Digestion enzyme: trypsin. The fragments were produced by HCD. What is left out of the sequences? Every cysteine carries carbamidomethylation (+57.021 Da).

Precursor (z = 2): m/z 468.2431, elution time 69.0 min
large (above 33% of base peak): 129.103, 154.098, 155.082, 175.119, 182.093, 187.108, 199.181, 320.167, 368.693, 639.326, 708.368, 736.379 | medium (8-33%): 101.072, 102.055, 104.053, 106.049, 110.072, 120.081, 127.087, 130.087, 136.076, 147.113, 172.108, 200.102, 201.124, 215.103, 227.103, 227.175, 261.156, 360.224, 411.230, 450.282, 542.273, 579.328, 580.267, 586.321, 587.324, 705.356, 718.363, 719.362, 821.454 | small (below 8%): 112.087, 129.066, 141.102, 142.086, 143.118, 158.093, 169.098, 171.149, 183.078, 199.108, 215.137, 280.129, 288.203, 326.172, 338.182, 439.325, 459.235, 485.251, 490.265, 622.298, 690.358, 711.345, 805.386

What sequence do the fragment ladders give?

The precursor is at m/z 468.2431, its charge is 2+, and its neutral mass is 934.472 Da.

y series, C-terminal residue first, counted from water plus a proton (19.018):
y1 175.119: +156.101 = R
y2 338.182: +163.063 = Y
y3 485.251: +147.069 = F
y4 542.273: +57.022 = G
y5 639.326: +97.053 = P
y6 736.379: +97.053 = P
Delta (MH+ - last y): 199.10 = a gap that fits A + Q (order open)

What the steps support is (199.10 Da)PPGFYR; they leave the rest open.

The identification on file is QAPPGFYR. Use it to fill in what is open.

Gap 199.10 -> QA (199.096)
Total: 934.466 Da calculated, 934.472 Da from the precursor.

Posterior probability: 99%
Peak labels: {"a1": 101.072, "imm R-NH3": 112.087, "imm F": 120.081, "internal PG-CO": 127.087, "imm Y": 136.076, "internal AP-CO": 141.102, "internal PG": 155.082, "y1-NH3": 158.093, "internal AP": 169.098, "a2": 172.108, "y1": 175.119, "b2-H2O": 182.093, "b2-NH3": 183.078, "b2": 200.102, "b3-NH3": 280.129, "y5(2+)": 320.167, "y2": 338.182, "y6(2+)": 368.693, "p-H2O(2+)": 459.235, "y3": 485.251, "y4": 542.273, "y5-NH3": 622.298, "y5": 639.326, "y6": 736.379}